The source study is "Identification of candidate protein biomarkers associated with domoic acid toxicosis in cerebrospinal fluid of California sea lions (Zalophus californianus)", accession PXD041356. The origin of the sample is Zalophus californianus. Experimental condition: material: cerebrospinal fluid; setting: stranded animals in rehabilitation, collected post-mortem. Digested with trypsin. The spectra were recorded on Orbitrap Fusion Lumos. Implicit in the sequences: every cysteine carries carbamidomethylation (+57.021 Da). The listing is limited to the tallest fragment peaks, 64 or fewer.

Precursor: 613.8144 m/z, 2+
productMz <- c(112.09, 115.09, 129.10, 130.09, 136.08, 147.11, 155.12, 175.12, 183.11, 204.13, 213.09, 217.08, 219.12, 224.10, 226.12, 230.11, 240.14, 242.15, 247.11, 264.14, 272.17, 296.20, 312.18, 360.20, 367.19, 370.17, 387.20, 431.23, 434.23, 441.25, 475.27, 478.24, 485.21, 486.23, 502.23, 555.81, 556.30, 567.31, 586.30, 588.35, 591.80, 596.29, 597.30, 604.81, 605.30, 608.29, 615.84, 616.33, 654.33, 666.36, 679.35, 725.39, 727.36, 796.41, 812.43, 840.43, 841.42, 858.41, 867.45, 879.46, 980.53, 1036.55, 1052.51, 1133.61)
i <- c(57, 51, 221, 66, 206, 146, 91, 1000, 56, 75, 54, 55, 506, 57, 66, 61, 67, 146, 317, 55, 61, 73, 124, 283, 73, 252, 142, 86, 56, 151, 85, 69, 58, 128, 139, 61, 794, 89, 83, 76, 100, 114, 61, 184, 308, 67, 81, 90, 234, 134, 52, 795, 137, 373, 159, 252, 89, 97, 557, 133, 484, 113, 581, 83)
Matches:
1. M(ox)VLAAAGGVEHR [probable, 90%]
Modifications: oxidation on M1
Calculated mass: 1225.6237 Da
Mass error: -7.7 ppm
Intensity explained: 46%
Protein: Cytochrome b-c1 complex subunit 1, mitochondrial (LOC113917309, A0A6J2CDW2)
Location: 230-241
Species: Zalophus californianus
Precursor neutral mass: 1225.614 Da
Residues the ladder does not order: M1-V2, G8-E10
Annotation: 112.09: Imm-R-NH3 | 175.12: y1 | 183.11: b2-CH4SO | 219.12: a2 | 247.11: b2 | 296.20: b3-CH4SO | 312.18: y2 | 360.20: b3 | 431.23: b4 | 597.30: y5 | 604.81: p-H2O++ | 605.30: p-NH3++ | 654.33: y6 | 796.41: y8 | 867.45: y9 | 980.53: y10 | 1052.51: b11